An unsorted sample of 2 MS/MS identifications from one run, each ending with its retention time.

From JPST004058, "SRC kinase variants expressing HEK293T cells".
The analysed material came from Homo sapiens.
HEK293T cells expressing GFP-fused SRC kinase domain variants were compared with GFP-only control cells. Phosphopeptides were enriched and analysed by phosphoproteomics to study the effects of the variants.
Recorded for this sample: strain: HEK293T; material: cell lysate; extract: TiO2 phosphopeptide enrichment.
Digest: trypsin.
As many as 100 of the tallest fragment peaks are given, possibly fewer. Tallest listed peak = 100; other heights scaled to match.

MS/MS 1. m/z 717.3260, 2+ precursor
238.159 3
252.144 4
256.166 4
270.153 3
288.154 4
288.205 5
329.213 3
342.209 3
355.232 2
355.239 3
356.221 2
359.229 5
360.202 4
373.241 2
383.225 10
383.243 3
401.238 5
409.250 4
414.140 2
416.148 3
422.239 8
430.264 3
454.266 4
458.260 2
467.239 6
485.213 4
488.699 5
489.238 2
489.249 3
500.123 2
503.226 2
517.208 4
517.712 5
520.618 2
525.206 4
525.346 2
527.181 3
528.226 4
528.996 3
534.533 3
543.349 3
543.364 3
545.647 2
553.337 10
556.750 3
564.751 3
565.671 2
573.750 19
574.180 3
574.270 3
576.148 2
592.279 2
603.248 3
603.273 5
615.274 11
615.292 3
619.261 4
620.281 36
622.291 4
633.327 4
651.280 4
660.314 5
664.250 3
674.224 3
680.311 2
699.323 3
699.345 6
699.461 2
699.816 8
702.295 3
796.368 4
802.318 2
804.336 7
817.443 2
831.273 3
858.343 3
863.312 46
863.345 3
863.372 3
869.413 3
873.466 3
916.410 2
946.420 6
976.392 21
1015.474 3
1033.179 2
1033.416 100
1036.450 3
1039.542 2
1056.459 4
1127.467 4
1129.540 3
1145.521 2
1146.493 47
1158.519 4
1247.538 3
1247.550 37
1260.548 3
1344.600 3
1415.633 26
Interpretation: VSTLGLY(ph)MEANR, 99%
Fragment assignments:
b3	288.154
y3	360.202
a4	373.241
b4-H2O	383.225
b4	401.238
internal GLY(ph)	414.140
a5	430.264
b5	458.260
y7²⁺	488.699
y4	489.238
y8²⁺	517.208
y8²⁺+i	517.712
b6-H2O	553.337
y9-H2O²⁺	564.751
y9²⁺	573.750
y5-NH3	603.248
y10-H2O²⁺	615.274
y5	620.281
b7-H2O	796.368
y6	863.312
y7	976.392
y8	1033.416
b9-H2O	1056.459
b10-H2O	1127.467
y9	1146.493
y10	1247.550
Recorded at 35.7 min

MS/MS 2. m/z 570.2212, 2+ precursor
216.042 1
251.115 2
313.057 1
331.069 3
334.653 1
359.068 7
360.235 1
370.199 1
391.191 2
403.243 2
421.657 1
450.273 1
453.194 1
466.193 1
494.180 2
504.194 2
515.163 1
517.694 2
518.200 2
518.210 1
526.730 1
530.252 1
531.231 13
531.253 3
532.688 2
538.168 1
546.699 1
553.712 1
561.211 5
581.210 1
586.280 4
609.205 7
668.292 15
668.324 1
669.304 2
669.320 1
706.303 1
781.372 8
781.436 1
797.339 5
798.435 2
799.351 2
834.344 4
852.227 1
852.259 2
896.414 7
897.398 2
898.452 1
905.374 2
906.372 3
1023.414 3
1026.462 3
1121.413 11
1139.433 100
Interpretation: DY(ph)LHY(ph)IR, 99%
Fragment assignments:
Y(ph) immonium	216.042
a2	331.069
y4²⁺	334.653
b2	359.068
y5²⁺	391.191
internal Y(ph)LH	494.180
y6-NH3²⁺	504.194
y3	531.231
p-H2O²⁺	561.211
a4	581.210
b4	609.205
y4	668.292
y5	781.372
b5	852.227
p	1139.433
Recorded at 26.3 min